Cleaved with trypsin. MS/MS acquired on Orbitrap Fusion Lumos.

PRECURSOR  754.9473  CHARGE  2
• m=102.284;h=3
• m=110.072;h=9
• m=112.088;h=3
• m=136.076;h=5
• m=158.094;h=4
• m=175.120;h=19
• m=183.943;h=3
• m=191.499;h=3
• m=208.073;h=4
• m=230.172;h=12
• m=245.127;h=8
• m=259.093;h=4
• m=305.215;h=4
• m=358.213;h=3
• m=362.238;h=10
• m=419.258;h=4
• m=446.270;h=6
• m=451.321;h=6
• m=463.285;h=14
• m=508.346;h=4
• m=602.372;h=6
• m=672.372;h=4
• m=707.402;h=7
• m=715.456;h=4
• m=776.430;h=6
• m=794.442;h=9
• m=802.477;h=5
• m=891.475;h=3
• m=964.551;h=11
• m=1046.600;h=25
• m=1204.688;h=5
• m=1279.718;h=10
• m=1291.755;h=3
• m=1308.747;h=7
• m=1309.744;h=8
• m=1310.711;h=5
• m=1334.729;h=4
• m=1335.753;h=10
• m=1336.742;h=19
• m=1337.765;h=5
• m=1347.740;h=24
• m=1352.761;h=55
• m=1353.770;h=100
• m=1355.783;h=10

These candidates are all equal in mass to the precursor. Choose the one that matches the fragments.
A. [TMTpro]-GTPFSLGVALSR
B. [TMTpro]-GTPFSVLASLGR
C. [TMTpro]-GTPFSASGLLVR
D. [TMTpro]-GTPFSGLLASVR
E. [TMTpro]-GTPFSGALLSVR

It is A, [TMTpro]-GTPFSLGVALSR. Series b and y, matched ions: 11 for A, 8 for B, 8 for C, 9 for D and 8 for E.

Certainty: 0.99
Identified fragments: 175.120 [y1], 446.270 [y4], 602.372 [y6], 715.456 [y7], 802.477 [y8], 1046.600 [y10], 362.238 [b1], 463.285 [b2], 707.402 [b4], 794.442 [b5], 964.551 [b7], 158.094 [y1-NH3], 245.127 [y2-NH3], 358.213 [y3-NH3], 776.430 [b5-H2O], 112.088 [Imm-R-NH3], 305.215 [tag ion]